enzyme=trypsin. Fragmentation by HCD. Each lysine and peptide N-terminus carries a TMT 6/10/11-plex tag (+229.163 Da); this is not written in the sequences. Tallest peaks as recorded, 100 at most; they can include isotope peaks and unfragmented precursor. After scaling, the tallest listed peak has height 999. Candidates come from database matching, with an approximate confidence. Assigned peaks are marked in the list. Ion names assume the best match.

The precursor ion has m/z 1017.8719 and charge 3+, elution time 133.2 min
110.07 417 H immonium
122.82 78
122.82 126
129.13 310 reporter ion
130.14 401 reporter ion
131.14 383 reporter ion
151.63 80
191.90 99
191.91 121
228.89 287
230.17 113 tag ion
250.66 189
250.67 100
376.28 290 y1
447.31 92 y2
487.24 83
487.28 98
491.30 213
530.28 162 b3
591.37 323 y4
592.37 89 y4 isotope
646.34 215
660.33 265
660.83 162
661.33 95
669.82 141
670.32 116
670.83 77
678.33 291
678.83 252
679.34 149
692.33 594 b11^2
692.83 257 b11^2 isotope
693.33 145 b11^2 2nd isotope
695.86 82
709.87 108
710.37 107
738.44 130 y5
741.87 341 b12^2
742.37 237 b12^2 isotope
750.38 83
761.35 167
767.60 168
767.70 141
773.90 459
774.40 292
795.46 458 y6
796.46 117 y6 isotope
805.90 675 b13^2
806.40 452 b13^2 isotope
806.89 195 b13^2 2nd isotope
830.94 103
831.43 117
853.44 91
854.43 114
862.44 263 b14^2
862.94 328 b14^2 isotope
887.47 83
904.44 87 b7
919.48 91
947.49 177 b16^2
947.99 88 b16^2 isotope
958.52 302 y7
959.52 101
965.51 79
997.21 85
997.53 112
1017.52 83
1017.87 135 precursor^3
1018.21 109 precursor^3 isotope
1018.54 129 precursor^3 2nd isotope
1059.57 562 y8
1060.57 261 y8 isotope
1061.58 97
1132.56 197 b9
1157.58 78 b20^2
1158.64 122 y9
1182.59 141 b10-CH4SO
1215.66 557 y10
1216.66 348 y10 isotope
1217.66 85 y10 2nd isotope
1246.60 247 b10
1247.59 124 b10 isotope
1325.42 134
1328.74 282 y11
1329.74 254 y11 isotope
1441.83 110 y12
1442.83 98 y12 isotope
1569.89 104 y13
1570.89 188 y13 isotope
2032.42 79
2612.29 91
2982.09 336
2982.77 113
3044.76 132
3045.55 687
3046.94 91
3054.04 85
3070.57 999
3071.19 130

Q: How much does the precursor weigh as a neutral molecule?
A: With 1.00728 as the proton mass, (m/z − 1.00728) × 3 = 3050.594 Da.

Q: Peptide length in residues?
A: Length: 25 residues.

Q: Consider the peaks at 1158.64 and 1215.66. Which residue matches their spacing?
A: Difference 57.02, in line with glycine (G) (residue mass 57.02).

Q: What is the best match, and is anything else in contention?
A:
1. ANDM[+15.9949]IGGLDNHVQLLGVTYGFGSAK | confident

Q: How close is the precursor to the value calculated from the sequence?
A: m/z (calc) = 1017.8706; error = +1.2 ppm.

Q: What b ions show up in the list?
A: b3, b7, b9, b10, b11, b12, b13, b14, b16 and b20.

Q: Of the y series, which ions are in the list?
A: y1, y2, y4, y5, y6, y7, y8, y9, y10, y11, y12 and y13.